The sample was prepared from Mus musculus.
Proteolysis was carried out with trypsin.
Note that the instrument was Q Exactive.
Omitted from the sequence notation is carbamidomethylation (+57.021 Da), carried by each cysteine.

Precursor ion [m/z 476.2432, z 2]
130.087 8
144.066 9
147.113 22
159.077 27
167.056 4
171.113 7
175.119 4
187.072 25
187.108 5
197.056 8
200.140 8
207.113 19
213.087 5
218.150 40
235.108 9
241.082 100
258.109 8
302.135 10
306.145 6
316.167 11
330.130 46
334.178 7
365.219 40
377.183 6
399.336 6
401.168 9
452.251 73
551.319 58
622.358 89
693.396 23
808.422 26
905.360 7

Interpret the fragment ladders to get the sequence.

Precursor m/z 476.2432 at 2+ works out to 950.472 Da neutral mass.

The y series is read from the C-terminus and starts from water plus a proton (19.018):
y1 147.113: +128.095 = K
y2 218.150: +71.037 = A
y3 365.219: +147.069 = F
y4 452.251: +87.032 = S
y5 551.319: +99.068 = V
y6 622.358: +71.039 = A
y7 693.396: +71.038 = A
y8 808.422: +115.026 = D
From the last y ion to the whole peptide (MH+): 143.06 = T with the terminal +42.01

The b ladder begins at 1.007 (a proton) and is read from the N-terminus:
b1 144.066: +143.059 = T with the terminal +42.01
b? 330.130: +186.064 = possibly W, or A + D, or E + G
b? 401.168: +71.038 = A

Calculated mass 950.471 Da; matched peptide (ac)-TDAAVSFAK.

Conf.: secure, 99%
Ion assignments: {"147.113": "y_1", "218.150": "y_2", "365.219": "y_3", "452.251": "y_4", "551.319": "y_5", "622.358": "y_6", "693.396": "y_7", "808.422": "y_8", "144.066": "b_1", "330.130": "b_3", "401.168": "b_4", "130.087": "y_1-NH3", "200.140": "y_2-H2O", "241.082": "b_2-H2O", "302.135": "a_3", "159.077": "internal-DA-CO", "171.113": "internal-AV", "187.072": "internal-DA", "187.108": "internal-VS", "207.113": "internal-SF-CO", "235.108": "internal-SF", "258.109": "internal-DAA", "306.145": "internal-SFA", "316.167": "internal-VSF-H2O", "334.178": "internal-VSF"}